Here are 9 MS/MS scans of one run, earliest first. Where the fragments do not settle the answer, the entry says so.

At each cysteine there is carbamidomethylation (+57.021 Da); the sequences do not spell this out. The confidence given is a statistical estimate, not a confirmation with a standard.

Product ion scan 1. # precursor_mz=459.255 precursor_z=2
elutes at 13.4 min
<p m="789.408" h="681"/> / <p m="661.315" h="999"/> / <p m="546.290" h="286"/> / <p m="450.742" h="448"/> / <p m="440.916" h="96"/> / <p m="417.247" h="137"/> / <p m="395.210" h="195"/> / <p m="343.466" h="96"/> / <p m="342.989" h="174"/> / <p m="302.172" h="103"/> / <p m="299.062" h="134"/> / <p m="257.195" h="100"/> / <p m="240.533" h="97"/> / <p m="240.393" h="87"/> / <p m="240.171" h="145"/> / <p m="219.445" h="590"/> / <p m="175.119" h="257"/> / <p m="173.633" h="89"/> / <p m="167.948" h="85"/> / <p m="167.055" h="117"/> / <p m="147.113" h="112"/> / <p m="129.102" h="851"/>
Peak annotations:
175.119 → y1 +R
417.247 → y3 +LE
546.290 → y4 +E
661.315 → y5 +D
789.408 → y6 +K
395.210 → y6 2+
257.195 → b2 +KK
240.171 → b2-NH3
450.742 → precursor-NH3 2+
Hits:
- KKDELER [probable]
Chemical formula: C38H68N12O14
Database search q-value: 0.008
Order not fixed by the main ion series: L5-E6

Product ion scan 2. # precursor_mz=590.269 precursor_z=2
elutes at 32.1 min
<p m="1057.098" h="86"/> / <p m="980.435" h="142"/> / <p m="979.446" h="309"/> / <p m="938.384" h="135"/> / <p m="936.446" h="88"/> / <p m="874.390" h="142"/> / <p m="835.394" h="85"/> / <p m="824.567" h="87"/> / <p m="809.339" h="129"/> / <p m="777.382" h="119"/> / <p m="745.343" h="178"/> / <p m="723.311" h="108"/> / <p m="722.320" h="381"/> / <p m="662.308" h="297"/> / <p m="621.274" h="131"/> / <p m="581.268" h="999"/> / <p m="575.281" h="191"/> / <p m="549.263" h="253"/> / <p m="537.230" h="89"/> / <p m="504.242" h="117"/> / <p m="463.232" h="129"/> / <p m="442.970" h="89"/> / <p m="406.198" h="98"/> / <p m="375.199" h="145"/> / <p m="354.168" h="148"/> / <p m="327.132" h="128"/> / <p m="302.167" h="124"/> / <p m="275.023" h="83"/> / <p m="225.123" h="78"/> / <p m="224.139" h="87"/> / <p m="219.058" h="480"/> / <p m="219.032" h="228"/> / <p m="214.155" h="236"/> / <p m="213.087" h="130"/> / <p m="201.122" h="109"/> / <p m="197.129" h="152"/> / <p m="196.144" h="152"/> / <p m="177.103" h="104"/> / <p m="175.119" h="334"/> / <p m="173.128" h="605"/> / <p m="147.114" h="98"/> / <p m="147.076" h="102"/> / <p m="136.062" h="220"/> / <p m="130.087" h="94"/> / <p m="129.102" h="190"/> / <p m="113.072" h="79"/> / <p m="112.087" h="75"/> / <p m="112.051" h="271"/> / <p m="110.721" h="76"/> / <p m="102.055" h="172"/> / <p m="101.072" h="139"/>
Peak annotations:
175.119 → y1 +R
375.199 → y3 +AE
504.242 → y4 +E
575.281 → y5 +A
662.308 → y6 +S
809.339 → y7 +M(ox)
938.384 → y8 +E
745.343 → y7-CH4SO
874.390 → y8-CH4SO
224.139 → b2-H2O
225.123 → b2-NH3
354.168 → b3-NH3
101.072 → a1
214.155 → a2
581.268 → precursor-H2O 2+
102.055 → immonium E
112.087 → immonium R-NH3
Hits:
- QLEM(ox)SAEAER [secure]
Chemical formula: C46H78N14O20S
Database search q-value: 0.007
Order not fixed by the main ion series: Q1-L2, A8-E9

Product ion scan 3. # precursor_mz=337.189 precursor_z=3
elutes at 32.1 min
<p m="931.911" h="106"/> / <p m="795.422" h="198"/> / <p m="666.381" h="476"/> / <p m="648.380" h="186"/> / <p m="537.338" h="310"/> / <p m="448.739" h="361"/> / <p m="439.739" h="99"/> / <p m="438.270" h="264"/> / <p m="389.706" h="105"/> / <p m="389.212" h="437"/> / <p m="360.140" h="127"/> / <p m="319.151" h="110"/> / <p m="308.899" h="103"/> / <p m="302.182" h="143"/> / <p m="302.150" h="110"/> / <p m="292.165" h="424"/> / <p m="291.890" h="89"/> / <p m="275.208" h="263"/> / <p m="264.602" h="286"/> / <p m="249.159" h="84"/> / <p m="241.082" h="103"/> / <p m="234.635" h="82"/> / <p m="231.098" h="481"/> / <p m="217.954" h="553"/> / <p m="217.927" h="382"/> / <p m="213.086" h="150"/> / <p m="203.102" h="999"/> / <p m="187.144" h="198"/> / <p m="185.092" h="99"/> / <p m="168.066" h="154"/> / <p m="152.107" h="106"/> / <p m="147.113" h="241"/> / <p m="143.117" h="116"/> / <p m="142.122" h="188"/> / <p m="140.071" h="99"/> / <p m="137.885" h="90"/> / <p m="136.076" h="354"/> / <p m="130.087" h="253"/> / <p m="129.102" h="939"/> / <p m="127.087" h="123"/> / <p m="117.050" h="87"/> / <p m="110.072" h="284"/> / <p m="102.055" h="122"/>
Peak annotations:
147.113 → y1 +K
275.208 → y2 +K
438.270 → y3 +Y
537.338 → y4 +V
666.381 → y5 +E
795.422 → y6 +E
448.739 → y7 2+ +T
129.102 → y1-H2O
130.087 → y1-NH3
389.212 → y6-H2O 2+
389.706 → y6-NH3 2+
187.144 → a2
360.140 → internal-TEE
102.055 → immonium E
136.076 → immonium Y
Hits:
- LTEEVYKK [secure]
Chemical formula: C46H76N10O15
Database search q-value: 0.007
Order not fixed by the main ion series: none

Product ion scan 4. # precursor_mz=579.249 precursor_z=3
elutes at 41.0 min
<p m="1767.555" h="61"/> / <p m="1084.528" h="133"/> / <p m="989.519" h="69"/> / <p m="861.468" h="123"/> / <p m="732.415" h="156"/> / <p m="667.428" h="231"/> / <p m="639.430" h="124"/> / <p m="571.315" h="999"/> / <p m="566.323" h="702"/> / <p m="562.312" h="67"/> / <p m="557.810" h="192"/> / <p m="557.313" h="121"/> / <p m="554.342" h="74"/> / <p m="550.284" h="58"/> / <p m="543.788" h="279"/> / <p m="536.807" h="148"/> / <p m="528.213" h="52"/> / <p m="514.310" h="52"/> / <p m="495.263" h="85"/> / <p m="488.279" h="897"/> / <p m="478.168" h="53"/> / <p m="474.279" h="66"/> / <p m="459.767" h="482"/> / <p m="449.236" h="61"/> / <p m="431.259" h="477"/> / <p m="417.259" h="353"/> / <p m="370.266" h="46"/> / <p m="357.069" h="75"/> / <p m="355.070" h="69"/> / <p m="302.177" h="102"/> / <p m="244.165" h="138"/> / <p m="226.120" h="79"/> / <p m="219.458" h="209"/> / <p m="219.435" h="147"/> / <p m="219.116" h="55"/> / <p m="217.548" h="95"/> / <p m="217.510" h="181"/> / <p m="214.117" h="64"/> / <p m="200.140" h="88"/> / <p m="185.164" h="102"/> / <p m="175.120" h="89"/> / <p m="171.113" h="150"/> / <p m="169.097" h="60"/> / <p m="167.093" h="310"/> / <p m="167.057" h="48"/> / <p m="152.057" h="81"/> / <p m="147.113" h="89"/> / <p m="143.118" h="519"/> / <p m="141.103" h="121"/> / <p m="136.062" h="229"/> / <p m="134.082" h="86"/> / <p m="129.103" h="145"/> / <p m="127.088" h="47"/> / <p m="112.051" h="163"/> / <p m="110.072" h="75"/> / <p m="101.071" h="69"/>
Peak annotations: none made
Hits: unknown

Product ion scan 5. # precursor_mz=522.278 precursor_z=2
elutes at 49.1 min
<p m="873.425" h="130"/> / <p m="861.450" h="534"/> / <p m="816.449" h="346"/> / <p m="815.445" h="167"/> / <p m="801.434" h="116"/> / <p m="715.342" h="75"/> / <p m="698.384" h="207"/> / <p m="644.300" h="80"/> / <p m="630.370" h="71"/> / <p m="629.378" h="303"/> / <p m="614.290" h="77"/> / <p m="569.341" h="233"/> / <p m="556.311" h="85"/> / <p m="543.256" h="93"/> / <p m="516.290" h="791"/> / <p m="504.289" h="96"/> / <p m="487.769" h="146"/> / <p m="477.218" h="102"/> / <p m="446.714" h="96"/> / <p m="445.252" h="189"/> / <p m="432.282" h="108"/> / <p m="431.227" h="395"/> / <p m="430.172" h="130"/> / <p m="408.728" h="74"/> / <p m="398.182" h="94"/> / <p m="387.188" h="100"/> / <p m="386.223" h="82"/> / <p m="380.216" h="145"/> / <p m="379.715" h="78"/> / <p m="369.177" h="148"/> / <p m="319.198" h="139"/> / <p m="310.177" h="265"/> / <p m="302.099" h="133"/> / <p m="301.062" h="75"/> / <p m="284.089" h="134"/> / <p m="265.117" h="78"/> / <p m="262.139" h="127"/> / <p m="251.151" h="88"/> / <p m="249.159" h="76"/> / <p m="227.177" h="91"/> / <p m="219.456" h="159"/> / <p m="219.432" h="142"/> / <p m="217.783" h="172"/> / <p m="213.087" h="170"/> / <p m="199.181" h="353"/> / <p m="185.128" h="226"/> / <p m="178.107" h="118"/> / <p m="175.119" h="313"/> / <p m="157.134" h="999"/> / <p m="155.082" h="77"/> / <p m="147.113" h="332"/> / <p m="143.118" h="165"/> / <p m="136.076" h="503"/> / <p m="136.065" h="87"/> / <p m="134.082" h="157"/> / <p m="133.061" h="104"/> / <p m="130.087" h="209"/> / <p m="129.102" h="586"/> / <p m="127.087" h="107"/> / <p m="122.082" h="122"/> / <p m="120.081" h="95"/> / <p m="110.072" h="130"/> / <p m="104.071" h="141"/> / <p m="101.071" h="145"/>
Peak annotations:
175.119 → y1 +R
445.252 → y4 +AQA
516.290 → y5 +A
629.378 → y6 +I
302.099 → b3 +EGD
284.089 → b3-H2O
101.071 → immonium Q
Hits:
- EGDLIAAQAR [probable]
Chemical formula: C43H74N14O16
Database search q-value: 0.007
Order not fixed by the main ion series: E1-D3, A7-A9

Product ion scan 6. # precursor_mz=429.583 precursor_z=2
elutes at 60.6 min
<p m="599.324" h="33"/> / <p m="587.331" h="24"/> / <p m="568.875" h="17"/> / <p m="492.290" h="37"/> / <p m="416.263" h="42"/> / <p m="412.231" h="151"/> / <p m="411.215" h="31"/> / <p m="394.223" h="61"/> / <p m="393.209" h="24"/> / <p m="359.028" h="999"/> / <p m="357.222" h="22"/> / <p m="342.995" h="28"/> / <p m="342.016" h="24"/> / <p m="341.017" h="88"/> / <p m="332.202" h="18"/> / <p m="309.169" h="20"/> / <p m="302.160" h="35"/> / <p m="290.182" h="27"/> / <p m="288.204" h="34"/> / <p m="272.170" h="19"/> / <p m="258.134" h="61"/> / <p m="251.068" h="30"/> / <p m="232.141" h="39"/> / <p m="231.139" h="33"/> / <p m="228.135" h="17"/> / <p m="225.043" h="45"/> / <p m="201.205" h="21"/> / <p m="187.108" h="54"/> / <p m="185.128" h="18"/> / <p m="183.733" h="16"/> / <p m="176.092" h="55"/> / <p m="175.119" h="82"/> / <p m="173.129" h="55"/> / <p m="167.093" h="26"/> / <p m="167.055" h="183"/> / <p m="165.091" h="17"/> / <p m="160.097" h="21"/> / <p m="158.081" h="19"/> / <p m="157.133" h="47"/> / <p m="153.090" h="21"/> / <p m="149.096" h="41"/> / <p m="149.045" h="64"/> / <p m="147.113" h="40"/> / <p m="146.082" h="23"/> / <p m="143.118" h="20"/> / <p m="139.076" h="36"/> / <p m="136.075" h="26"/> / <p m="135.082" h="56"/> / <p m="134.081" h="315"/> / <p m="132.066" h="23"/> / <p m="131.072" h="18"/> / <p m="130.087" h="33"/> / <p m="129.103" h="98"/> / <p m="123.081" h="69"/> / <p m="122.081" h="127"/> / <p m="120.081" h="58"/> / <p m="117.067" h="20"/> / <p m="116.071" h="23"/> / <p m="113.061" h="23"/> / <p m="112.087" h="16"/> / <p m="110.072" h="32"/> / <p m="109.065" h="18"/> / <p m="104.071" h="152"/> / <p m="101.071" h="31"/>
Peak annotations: none made
Hits: unknown

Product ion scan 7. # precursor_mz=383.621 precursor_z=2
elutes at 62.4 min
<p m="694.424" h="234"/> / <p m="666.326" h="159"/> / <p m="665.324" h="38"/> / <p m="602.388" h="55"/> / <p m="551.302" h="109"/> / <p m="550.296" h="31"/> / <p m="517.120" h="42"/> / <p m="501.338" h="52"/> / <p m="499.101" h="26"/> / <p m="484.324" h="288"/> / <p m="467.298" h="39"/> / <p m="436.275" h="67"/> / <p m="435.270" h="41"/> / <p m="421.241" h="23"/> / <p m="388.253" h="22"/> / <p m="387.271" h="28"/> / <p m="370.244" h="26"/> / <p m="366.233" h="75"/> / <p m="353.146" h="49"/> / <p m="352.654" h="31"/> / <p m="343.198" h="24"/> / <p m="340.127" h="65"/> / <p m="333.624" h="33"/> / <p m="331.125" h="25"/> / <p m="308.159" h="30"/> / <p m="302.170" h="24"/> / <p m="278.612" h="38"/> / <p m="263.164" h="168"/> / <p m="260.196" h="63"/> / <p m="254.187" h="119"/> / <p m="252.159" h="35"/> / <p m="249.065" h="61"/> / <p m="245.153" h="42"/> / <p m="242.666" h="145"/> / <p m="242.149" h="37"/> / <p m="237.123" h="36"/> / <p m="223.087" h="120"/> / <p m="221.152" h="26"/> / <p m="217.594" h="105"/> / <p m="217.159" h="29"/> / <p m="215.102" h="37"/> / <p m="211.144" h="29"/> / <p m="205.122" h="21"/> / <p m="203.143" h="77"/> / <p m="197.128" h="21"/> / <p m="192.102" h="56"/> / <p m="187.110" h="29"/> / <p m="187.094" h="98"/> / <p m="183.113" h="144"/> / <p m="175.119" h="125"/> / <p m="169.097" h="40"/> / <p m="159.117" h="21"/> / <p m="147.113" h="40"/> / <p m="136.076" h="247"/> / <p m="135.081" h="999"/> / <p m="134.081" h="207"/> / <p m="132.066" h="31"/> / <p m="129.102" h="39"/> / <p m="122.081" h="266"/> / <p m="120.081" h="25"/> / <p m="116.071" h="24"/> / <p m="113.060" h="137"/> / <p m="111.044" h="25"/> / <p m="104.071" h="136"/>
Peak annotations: none made
Hits: no peptide assigned

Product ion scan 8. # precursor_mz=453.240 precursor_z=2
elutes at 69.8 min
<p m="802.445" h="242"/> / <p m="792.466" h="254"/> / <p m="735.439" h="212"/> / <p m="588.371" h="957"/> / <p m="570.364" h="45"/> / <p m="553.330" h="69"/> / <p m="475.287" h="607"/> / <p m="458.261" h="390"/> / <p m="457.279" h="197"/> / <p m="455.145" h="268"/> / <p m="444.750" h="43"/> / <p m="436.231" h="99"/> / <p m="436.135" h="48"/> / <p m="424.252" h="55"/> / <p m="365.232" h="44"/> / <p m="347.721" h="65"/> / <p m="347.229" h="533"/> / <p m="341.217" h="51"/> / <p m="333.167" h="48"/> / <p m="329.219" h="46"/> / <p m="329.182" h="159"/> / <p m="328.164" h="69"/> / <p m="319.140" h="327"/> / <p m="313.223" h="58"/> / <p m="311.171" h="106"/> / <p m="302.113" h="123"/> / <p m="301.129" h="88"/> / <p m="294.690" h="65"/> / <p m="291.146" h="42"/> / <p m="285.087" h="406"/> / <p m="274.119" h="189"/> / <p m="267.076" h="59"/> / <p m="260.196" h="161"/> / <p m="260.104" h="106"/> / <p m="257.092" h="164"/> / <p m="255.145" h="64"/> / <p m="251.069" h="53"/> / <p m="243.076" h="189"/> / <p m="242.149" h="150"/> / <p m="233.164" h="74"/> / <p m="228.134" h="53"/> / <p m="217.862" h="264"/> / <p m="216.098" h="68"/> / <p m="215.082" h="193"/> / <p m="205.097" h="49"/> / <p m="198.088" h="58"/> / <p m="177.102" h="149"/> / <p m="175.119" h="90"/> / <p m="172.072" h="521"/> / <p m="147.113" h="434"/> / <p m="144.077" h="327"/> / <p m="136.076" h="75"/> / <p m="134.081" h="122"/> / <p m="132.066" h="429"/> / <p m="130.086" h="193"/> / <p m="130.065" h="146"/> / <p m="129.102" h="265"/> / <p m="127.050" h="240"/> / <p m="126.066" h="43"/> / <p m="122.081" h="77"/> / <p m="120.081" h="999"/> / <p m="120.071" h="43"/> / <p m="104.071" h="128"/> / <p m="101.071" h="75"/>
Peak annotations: none made
Hits: unassigned

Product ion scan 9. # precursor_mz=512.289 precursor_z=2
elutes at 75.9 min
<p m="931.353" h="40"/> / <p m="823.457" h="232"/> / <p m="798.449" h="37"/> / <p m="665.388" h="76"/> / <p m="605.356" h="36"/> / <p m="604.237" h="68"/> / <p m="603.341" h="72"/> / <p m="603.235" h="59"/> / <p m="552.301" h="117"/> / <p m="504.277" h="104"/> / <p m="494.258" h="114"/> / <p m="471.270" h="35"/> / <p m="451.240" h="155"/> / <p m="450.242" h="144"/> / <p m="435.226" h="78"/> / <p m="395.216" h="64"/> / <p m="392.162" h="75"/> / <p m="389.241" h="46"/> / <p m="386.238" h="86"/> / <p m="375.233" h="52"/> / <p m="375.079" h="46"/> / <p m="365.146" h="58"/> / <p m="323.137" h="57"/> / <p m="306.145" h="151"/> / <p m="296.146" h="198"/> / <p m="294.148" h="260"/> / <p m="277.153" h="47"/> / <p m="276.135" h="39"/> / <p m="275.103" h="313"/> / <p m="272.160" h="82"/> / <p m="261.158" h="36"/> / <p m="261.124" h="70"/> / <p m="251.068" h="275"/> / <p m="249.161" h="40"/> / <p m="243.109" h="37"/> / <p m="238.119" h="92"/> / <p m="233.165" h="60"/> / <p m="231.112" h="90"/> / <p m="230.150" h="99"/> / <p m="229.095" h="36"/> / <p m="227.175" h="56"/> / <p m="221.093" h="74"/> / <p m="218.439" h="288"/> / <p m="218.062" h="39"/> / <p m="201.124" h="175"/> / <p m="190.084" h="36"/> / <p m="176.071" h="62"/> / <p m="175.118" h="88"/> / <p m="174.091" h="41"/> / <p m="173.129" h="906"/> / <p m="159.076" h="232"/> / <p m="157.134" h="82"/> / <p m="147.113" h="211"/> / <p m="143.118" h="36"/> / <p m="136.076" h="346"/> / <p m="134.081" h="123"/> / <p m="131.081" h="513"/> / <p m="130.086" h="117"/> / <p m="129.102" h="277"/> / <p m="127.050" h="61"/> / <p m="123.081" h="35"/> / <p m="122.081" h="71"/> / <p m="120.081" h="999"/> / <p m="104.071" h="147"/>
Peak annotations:
147.113 → y1 +K
389.241 → y3 +LE
552.301 → y4 +Y
665.388 → y5 +I
823.457 → y7 +SA
201.124 → b2 +SL
129.102 → y1-H2O
130.086 → y1-NH3
173.129 → a2
272.160 → internal-LSA
435.226 → internal-SAIY
136.076 → immonium Y
Hits:
- SLSAIYLEK [favoured]

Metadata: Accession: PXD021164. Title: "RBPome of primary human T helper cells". Biological source: Homo sapiens. Recorded for this sample: material: induced regulatory CD4+ T cells; treatment: UV crosslinking; extract: oligo-dT RNA interactome capture eluate, RNase treated. Proteolysis was carried out with trypsin. Spectra from Q Exactive HF, fragmentation method HCD.